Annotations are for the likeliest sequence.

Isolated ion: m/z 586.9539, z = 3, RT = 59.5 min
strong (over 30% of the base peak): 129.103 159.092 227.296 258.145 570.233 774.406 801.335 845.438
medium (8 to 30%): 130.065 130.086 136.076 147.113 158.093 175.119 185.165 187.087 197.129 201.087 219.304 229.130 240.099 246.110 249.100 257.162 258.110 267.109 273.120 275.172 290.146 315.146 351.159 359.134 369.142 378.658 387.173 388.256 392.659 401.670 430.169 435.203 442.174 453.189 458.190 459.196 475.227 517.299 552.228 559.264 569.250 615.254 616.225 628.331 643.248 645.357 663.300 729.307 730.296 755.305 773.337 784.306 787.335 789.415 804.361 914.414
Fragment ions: 801.335 -> b6+; 845.438 -> y7+; 159.092 -> W immonium; 129.103 -> y1-H2O+; 774.406 -> y6+; 258.145 -> y2-NH3+; 147.113 -> y1+; 275.172 -> y2+; 130.086 -> y1-NH3+; 388.256 -> y3+; 628.331 -> y5-NH3+; 730.296 -> b5+; 645.357 -> y5+; 914.414 -> b7+; 517.299 -> y4+; 267.109 -> int(EH); 136.076 -> Y immonium; 258.110 -> int(EQ); 773.337 -> a6+; 240.099 -> int(EQ-H2O); 201.087 -> int(AE); 784.306 -> b6-NH3+; 458.190 -> int(AEQE); 257.162 -> y2-H2O+; 392.659 -> b6-NH3++; 249.100 -> int(EH-H2O); 453.189 -> b3+
Plausible peptides:
1. WEHYNALAEQEIQK (confidence 99%)
Mods: none
Theoretical neutral mass: 1757.8373 Da
Share of listed intensity explained: 56%
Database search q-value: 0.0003
Observed mass: 1757.840 Da

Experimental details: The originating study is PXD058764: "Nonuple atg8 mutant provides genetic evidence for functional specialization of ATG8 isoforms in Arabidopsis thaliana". The specimen is from Arabidopsis thaliana. Conditions of this sample: strain: Col-0; material: seedlings, 7-day-old; extract: streptavidin pull-down of biotinylated proteins, on-bead trypsin digest. Cleavage enzyme: trypsin. Which instrument and fragmentation? Orbitrap Exploris 480 and HCD.